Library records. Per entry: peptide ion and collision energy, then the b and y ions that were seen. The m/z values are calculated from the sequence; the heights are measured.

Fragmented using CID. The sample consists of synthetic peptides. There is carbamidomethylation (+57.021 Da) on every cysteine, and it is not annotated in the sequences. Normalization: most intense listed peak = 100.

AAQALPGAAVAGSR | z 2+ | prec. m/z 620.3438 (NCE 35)
175.1190 1 y1
262.1510 1 y2
271.1401 3 b3
319.1725 2 y3
342.1772 8 b4
390.2096 2 y4
393.2169 1 y9++
449.7589 1 y10++
455.2613 47 b5
485.2774 1 y11++
489.2780 1 y5
549.3067 5 y12++
552.3140 1 b6
560.3151 2 y6
584.8253 1 y13++
609.3355 1 b7
631.3522 1 y7
680.3726 1 b8
688.3737 2 y8
751.4097 1 b9
785.4265 100 y9
850.4781 2 b10
898.5105 5 y10
921.5153 2 b11
969.5476 4 y11
978.5367 1 b12
1065.5687 1 b13
1097.6062 1 y12

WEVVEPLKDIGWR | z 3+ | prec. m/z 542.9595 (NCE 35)
175.1190 1 y1
181.1028 1 y2++
209.6135 1 y3++
266.1555 1 y4++
316.1292 20 b2
323.6690 1 y5++
361.1983 1 y2
387.7165 4 y6++
415.1976 5 b3
418.2197 9 y3
444.2585 1 y7++
514.2660 2 b4
531.3038 100 y4
548.7873 5 b9++
557.3062 5 y9++
605.3293 1 b10++
606.8404 26 y10++
633.8401 1 b11++
643.3086 2 b5
646.3307 8 y5
720.8959 27 y12++
726.8797 1 b12++
740.3614 11 b6
774.4257 1 y6
853.4454 1 b7
887.5098 1 y7
981.5404 1 b8
984.5625 2 y8
1096.5674 1 b9
1113.6051 1 y9
1212.6736 1 y10
1266.6729 1 b11

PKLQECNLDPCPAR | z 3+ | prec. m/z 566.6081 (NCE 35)
170.1232 1 b3++
172.1080 1 y3++
175.1190 1 y1
226.1550 1 b2
234.1525 1 b4++
246.1561 1 y2
252.1234 1 y4++
298.6738 1 b5++
300.6497 26 y5++
339.2391 1 b3
343.2088 8 y3
358.1632 4 y6++
378.6891 1 b6++
435.7105 2 b7++
467.2976 2 b4
471.7267 1 y8++
492.2526 8 b8++
503.2395 4 y4
549.7661 100 b9++
551.7421 3 y9++
596.3402 1 b5
598.2924 1 b10++
600.2922 56 y5
616.2634 1 y10++
678.3077 2 b11++
680.2927 1 y11++
715.3192 12 y6
736.8347 2 y12++
756.3709 1 b6
762.3527 1 b13++
828.4033 1 y7
870.4138 1 b7
942.4462 1 y8
983.4979 2 b8
1098.5248 9 b9
1102.4768 1 y9